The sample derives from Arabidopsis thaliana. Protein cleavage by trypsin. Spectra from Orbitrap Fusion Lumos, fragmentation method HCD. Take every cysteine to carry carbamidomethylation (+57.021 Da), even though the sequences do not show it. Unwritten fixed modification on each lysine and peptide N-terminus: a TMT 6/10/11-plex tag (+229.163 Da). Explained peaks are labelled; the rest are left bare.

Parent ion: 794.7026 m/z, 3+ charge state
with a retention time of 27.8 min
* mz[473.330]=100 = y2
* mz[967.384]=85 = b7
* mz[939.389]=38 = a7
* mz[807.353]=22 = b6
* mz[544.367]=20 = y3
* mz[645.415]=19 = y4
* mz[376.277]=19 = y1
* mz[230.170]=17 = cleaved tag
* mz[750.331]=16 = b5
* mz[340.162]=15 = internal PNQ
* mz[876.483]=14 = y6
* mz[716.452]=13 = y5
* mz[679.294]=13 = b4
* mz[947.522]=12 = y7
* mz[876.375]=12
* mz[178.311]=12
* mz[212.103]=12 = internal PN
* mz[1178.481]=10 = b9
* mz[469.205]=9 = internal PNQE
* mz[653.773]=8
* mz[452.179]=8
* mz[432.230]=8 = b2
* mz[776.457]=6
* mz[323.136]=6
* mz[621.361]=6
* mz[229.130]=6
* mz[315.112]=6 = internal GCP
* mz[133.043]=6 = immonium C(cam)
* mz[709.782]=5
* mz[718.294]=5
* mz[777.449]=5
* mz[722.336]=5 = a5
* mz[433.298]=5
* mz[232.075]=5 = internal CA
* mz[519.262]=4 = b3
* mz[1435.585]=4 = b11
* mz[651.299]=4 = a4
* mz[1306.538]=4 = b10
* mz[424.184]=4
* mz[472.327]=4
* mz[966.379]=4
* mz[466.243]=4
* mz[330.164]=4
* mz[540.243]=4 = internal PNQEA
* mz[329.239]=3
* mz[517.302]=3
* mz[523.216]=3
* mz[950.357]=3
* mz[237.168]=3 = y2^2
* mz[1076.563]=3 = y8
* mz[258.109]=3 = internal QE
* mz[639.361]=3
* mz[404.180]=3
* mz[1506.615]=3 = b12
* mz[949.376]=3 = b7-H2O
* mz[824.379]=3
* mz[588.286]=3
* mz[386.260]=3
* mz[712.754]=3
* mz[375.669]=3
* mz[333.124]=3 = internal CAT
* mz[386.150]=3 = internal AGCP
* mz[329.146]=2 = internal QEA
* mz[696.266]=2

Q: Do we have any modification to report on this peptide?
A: None to report.

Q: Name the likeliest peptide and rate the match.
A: SDSCAGCPNQEACATAPK
Assignment confidence: 0.99